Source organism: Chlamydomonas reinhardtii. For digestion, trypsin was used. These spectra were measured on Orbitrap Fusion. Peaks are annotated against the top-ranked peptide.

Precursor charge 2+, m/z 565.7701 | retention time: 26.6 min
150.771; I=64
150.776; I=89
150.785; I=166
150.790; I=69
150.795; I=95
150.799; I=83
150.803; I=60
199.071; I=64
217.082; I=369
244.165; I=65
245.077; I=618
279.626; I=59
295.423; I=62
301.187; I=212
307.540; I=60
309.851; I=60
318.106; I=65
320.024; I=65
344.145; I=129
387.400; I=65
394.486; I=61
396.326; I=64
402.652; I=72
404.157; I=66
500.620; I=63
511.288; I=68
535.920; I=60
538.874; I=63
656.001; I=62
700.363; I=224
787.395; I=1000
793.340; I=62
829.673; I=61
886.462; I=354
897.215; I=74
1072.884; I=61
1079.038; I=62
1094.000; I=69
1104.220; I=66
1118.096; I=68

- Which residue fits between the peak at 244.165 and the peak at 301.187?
  Subtraction gives 57.022, which matches the residue mass of glycine (G) (57.021).

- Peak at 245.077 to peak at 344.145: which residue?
  Here the gap is 99.068, a match for valine (V) with its residue mass of 99.068.

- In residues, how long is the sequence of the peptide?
  The peptide is 11 residues long.

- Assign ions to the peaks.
  y2 +PK: 244.165
y3 +G: 301.187
y7: 700.363
y8 +S: 787.395
y9 +V: 886.462
b2 +DE: 245.077
b3 +V: 344.145
y5-NH3: 511.288
a2: 217.082

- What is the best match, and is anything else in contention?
  #1 DEVSGDQVGPK [high, 99%]

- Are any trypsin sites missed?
  None were missed.

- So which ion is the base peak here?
  m/z 787.395 is due to y8, that is, the last 8 residues (SGDQVGPK), charge 1+.

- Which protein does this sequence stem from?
  formate C-acetyltransferase (pfl, Q1RS83), residues 546 to 556 (shared; other genes: 1).